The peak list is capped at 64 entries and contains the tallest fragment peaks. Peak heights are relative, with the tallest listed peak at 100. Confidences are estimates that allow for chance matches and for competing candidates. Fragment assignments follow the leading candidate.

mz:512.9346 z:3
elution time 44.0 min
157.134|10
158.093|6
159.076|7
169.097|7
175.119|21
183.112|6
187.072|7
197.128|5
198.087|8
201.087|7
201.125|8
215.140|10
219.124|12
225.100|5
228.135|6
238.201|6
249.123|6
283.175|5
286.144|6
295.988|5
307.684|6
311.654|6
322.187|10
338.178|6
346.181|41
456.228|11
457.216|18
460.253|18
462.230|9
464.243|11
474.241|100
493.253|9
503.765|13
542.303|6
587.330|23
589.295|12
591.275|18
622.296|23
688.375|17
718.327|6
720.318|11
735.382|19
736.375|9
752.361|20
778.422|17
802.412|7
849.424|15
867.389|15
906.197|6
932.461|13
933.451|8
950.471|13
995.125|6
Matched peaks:
mz,ion
175.119,y1
346.181,y3
474.241,y4
587.330,y5
688.375,y6
802.412,y7
322.187,b3
493.253,b5
622.296,b6
311.654,b6++
735.382,b7
849.424,b8
950.471,b9
158.093,y1-NH3
457.216,y4-NH3
932.461,b9-H2O
933.451,b9-NH3
157.134,a2
159.076,int(GE-CO)
187.072,int(GE)
197.128,int(TI-H2O)
215.140,int(TI)
228.135,int(IN)
Shortlist:
1) LAHNGEINTIQGNR	confident, 99%
Elemental formula: C63H105N23O22
Calculated monoisotopic mass: 1535.7805 Da
Intensity explained: 58%
Backbone bonds with an ion: 9 of 13
Taxon: Aquifex aeolicus
Observed mass: 1535.782 Da
Residues whose order the peaks leave open: L1-H3, N4-G5, G12-N13

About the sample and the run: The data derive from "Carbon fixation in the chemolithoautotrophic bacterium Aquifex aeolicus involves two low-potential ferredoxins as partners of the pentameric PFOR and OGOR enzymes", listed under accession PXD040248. Biological source: Aquifex aeolicus. Sample details: strain: VF5; material: cells; medium: SME mineral medium with thiosulfate under H2/CO2; time: late exponential phase; extract: total protein extract (5% SDS), S-Trap digestion. Peptides were produced with trypsin as the protease. Setup: Q Exactive, HCD.